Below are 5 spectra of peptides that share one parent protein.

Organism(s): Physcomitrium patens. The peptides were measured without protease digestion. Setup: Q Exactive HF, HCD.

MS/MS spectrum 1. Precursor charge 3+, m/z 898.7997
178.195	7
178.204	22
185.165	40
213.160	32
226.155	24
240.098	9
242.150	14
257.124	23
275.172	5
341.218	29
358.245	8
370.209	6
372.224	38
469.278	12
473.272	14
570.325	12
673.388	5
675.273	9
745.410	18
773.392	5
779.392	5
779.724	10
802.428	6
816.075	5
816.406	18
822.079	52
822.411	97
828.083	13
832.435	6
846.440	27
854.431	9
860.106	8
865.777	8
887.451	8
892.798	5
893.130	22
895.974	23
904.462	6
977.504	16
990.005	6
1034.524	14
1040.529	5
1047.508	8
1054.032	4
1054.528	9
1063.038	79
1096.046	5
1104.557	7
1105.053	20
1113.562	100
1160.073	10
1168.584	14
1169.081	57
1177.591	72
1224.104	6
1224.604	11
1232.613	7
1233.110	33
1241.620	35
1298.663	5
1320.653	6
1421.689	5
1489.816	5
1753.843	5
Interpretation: VLQQTGNYVSDAFNRAKETVTPKQ (0.99)
Peak labels:
m/z 275.172: y2
m/z 372.224: y3
m/z 473.272: y4
m/z 673.388: y6
m/z 802.428: y7
m/z 1489.816: y13
m/z 745.410: y13(2+)
m/z 846.440: y15(2+)
m/z 895.974: y16(2+)
m/z 977.504: y17(2+)
m/z 1034.524: y18(2+)
m/z 1063.038: y19(2+)
m/z 1113.562: y20(2+)
m/z 1177.591: y21(2+)
m/z 1241.620: y22(2+)
m/z 828.083: y22(3+)
m/z 865.777: y23(3+)
m/z 213.160: b2
m/z 341.218: b3
m/z 469.278: b4
m/z 570.325: b5
m/z 1054.032: y19-18(2+)
m/z 1054.528: y19-17(2+)
m/z 1104.557: y20-18(2+)
m/z 1105.053: y20-17(2+)
m/z 1168.584: y21-18(2+)
m/z 1169.081: y21-17(2+)
m/z 1232.613: y22-18(2+)
m/z 1233.110: y22-17(2+)
m/z 185.165: a2
m/z 892.798: prec-18(3+)
m/z 893.130: prec-17(3+)
m/z 226.155: internal PK
m/z 242.150: internal LQ
m/z 257.124: internal QQ
m/z 370.209: internal LQQ

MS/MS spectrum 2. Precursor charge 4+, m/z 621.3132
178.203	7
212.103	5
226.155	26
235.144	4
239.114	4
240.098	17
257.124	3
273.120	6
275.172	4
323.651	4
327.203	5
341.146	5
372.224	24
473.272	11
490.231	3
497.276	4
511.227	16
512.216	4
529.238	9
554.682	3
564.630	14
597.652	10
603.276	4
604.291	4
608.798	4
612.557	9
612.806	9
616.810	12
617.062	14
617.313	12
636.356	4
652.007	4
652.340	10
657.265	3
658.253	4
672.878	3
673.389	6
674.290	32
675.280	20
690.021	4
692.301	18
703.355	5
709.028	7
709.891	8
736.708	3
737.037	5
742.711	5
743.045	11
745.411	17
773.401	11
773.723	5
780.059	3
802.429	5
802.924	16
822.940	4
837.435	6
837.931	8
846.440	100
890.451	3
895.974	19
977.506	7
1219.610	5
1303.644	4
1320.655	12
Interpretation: QQTGNYVSDAFNRAKETVTPKQ (0.99)
Peak labels:
m/z 275.172: y2
m/z 372.224: y3
m/z 473.272: y4
m/z 673.389: y6
m/z 802.429: y7
m/z 636.356: y11(2+)
m/z 709.891: y12(2+)
m/z 745.411: y13(2+)
m/z 497.276: y13(3+)
m/z 802.924: y14(2+)
m/z 846.440: y15(2+)
m/z 564.630: y15(3+)
m/z 895.974: y16(2+)
m/z 597.652: y16(3+)
m/z 977.506: y17(2+)
m/z 652.007: y17(3+)
m/z 690.021: y18(3+)
m/z 709.028: y19(3+)
m/z 742.711: y20(3+)
m/z 257.124: b2
m/z 529.238: b5
m/z 692.301: b6
m/z 837.435: y15-18(2+)
m/z 837.931: y15-17(2+)
m/z 239.114: b2-18
m/z 240.098: b2-17
m/z 341.146: b3-17
m/z 511.227: b5-18
m/z 512.216: b5-17
m/z 674.290: b6-18
m/z 675.280: b6-17
m/z 616.810: prec-18(4+)
m/z 617.062: prec-17(4+)
m/z 226.155: internal PK
m/z 273.120: internal TGN
m/z 327.203: internal TPK
m/z 617.313: prec-17(4+) M+1
m/z 652.340: y17(3+) M+1
m/z 743.045: y20(3+) M+1

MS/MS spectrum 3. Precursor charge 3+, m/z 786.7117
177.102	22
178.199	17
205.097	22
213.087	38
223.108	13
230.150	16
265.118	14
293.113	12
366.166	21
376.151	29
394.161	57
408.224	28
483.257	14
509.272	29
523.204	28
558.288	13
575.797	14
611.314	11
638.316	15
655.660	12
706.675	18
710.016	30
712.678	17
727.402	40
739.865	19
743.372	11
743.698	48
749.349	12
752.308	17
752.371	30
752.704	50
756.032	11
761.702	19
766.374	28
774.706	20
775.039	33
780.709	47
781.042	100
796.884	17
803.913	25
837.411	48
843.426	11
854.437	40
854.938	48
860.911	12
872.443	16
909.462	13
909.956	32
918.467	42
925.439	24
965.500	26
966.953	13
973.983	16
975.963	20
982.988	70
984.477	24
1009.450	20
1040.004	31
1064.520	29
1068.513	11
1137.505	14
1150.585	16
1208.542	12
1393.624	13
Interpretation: [Acetyl]-STYEQTKEQAGQKAQETKGFG (0.99)
Peak labels:
m/z 223.108: y2
m/z 408.224: y4
m/z 509.272: y5
m/z 638.316: y6
m/z 766.374: y7
m/z 837.411: y8
m/z 965.500: y9
m/z 483.257: y9(2+)
m/z 1150.585: y11
m/z 575.797: y11(2+)
m/z 611.314: y12(2+)
m/z 739.865: y14(2+)
m/z 803.913: y15(2+)
m/z 854.437: y16(2+)
m/z 918.467: y17(2+)
m/z 982.988: y18(2+)
m/z 655.660: y18(3+)
m/z 1064.520: y19(2+)
m/z 710.016: y19(3+)
m/z 743.698: y20(3+)
m/z 394.161: b3
m/z 523.204: b4
m/z 752.308: b6
m/z 1009.450: b8
m/z 1137.505: b9
m/z 1208.542: b10
m/z 1393.624: b12
m/z 796.884: b14(2+)
m/z 860.911: b15(2+)
m/z 925.439: b16(2+)
m/z 975.963: b17(2+)
m/z 1040.004: b18(2+)
m/z 1068.513: b19(2+)
m/z 205.097: y2-18
m/z 749.349: y7-17
m/z 909.462: y17-18(2+)
m/z 909.956: y17-17(2+)
m/z 973.983: y18-18(2+)
m/z 213.087: b2-18
m/z 376.151: b3-18
m/z 966.953: b17-18(2+)
m/z 366.166: a3
m/z 780.709: prec-18(3+)
m/z 781.042: prec-17(3+)
m/z 230.150: internal TK
m/z 265.118: internal TY
m/z 293.113: internal YE
m/z 854.938: y16(2+) M+1

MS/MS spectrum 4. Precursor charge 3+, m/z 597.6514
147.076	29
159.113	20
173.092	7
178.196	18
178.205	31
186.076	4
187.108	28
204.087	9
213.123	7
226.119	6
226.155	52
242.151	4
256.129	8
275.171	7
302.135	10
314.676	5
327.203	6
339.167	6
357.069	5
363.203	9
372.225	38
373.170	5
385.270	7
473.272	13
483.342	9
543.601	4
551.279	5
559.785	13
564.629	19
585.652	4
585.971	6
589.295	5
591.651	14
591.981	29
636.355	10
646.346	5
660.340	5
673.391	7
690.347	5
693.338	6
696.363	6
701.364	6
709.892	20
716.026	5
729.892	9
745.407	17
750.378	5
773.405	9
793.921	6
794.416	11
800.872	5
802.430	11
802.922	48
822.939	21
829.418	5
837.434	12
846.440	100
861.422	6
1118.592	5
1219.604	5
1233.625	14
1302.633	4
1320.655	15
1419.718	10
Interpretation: VSDAFNRAKETVTPKQ (0.99)
Peak labels:
m/z 147.076: y1
m/z 275.171: y2
m/z 372.225: y3
m/z 473.272: y4
m/z 673.391: y6
m/z 802.430: y7
m/z 636.355: y11(2+)
m/z 709.892: y12(2+)
m/z 745.407: y13(2+)
m/z 802.922: y14(2+)
m/z 846.440: y15(2+)
m/z 564.629: y15(3+)
m/z 187.108: b2
m/z 302.135: b3
m/z 373.170: b4
m/z 861.422: b8
m/z 559.785: b10(2+)
m/z 1219.604: b11
m/z 1419.718: b13
m/z 822.939: b15(2+)
m/z 793.921: y14-18(2+)
m/z 794.416: y14-17(2+)
m/z 837.434: y15-18(2+)
m/z 701.364: b13-18(2+)
m/z 750.378: b14-17(2+)
m/z 159.113: a2
m/z 591.651: prec-18(3+)
m/z 591.981: prec-17(3+)
m/z 226.155: internal PK
m/z 327.203: internal TPK

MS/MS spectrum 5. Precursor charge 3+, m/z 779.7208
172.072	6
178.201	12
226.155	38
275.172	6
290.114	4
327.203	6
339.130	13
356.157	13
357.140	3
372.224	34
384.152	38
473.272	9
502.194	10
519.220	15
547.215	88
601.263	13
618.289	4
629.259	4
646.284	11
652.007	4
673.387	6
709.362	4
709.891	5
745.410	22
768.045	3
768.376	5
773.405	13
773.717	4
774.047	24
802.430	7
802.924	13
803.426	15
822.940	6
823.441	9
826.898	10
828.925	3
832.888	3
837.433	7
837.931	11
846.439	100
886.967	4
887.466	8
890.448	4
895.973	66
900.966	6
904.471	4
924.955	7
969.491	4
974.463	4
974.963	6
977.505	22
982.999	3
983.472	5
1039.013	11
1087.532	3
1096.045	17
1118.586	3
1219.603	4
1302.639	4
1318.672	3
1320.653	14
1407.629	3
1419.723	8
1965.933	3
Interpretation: [Gln->pyro-Glu]-QTGNYVSDAFNRAKETVTPKQ (0.99)
Peak labels:
m/z 275.172: y2
m/z 372.224: y3
m/z 473.272: y4
m/z 673.387: y6
m/z 802.430: y7
m/z 709.891: y12(2+)
m/z 745.410: y13(2+)
m/z 802.924: y14(2+)
m/z 846.439: y15(2+)
m/z 895.973: y16(2+)
m/z 977.505: y17(2+)
m/z 384.152: b4
m/z 547.215: b5
m/z 646.284: b6
m/z 1407.629: b13
m/z 832.888: b15(2+)
m/z 1965.933: b18
m/z 983.472: b18(2+)
m/z 1096.045: b20(2+)
m/z 837.433: y15-18(2+)
m/z 837.931: y15-17(2+)
m/z 886.967: y16-18(2+)
m/z 887.466: y16-17(2+)
m/z 629.259: b6-17
m/z 974.463: b18-18(2+)
m/z 974.963: b18-17(2+)
m/z 1087.532: b20-17(2+)
m/z 356.157: a4
m/z 519.220: a5
m/z 618.289: a6
m/z 773.717: prec-18(3+)
m/z 774.047: prec-17(3+)
m/z 172.072: internal GN
m/z 226.155: internal PK
m/z 327.203: internal TPK
m/z 803.426: y14(2+) M+1

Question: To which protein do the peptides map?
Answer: Uncharacterized protein (LOC112289950, A9SU25).

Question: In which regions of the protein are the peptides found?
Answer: STYEQTKEQAGQKAQETKGFG (2-22), VLQQTGNYVSDAFNRAKETVTPKQ (167-190), QQTGNYVSDAFNRAKETVTPKQ (169-190), QTGNYVSDAFNRAKETVTPKQ (170-190), VSDAFNRAKETVTPKQ (175-190).

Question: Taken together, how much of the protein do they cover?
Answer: 45 of 190 residues; coverage 24%.